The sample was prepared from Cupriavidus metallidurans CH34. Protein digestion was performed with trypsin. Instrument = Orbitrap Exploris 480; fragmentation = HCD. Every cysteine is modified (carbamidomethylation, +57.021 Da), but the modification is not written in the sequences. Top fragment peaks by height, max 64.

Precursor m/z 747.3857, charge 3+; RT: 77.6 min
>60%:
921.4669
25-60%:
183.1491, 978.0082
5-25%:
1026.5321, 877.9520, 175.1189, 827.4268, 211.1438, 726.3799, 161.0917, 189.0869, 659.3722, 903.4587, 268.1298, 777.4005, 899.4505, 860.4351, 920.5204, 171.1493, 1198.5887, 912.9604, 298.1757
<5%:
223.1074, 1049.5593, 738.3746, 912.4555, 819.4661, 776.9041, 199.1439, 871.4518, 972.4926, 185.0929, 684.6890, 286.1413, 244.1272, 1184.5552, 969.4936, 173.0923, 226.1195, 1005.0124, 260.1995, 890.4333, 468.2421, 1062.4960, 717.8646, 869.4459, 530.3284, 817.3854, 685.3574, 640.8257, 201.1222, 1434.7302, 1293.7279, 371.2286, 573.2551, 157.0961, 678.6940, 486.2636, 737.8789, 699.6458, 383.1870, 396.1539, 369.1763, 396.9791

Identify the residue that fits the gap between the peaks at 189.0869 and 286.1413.
With a residue mass of 97.0528, proline (P) matches the gap of 97.0544.

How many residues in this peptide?
It contains 20 residues.

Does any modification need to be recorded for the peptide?
No, none.

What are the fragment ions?
y(16)^2 = 921.47, int PI-CO = 183.15, y(17)^2 = 978.01, y(18)^2 = 1026.53, y(15)^2 = 877.95, y(1) = 175.12, y(14)^2 = 827.43, int PI = 211.14, y(12)^2 = 726.38, a(2) = 161.09, b(2) = 189.09, y(5) = 659.37, b(17)-H2O^2 = 903.46, b(3)-H2O = 268.13, y(13)^2 M+1 = 777.40, y(10) = 1198.59, y(16)-NH3^2 = 912.96, int SPI = 298.18, b(17)^2 = 912.46, y(13)^2 = 776.90, y(7) = 871.45, y(8) = 972.49, int SP = 185.09, y(18)^3 = 684.69, b(3) = 286.14, y(17)-NH3^2 = 969.49, b(5)-H2O = 468.24, y(12)-NH3^2 = 717.86, y(15)-NH3^2 = 869.45, y(4) = 530.33, b(13)^2 = 685.36, int IS = 201.12, y(12)-NH3 = 1434.73, int SP-CO = 157.10

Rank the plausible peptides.
TSPISTTTPRPETPDEILER
Match probability: 0.99
Not ruled out: n/a